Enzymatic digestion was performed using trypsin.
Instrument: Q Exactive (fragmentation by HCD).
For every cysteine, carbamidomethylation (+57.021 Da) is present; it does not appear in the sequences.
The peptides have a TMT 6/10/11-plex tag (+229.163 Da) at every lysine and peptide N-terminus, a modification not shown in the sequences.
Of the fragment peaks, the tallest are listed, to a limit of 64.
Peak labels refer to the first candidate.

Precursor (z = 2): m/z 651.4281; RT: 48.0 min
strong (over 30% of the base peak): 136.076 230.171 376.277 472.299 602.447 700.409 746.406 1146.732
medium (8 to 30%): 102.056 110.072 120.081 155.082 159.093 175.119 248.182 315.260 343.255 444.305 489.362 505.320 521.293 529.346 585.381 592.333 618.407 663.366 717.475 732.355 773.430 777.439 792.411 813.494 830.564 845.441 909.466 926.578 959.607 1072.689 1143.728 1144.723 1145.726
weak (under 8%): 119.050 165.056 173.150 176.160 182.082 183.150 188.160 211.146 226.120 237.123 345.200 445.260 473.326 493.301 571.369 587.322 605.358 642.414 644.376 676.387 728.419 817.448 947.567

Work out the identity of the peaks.
| m/z | ion |
|---|---|
| 376.277 | y1+ |
| 489.362 | y2+ |
| 602.447 | y3+ |
| 717.475 | y4+ |
| 830.564 | y5+ |
| 959.607 | y6+ |
| 343.255 | b1+ |
| 472.299 | b2+ |
| 585.381 | b3+ |
| 700.409 | b4+ |
| 813.494 | b5+ |
| 926.578 | b6+ |
| 315.260 | a1+ |
| 444.305 | a2+ |
| 102.056 | Imm-E |
| 230.171 | whole tag |

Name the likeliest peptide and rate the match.
- LEIDLLK, 99%

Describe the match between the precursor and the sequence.
theoretical_mz=651.4259; error=+3.4 ppm.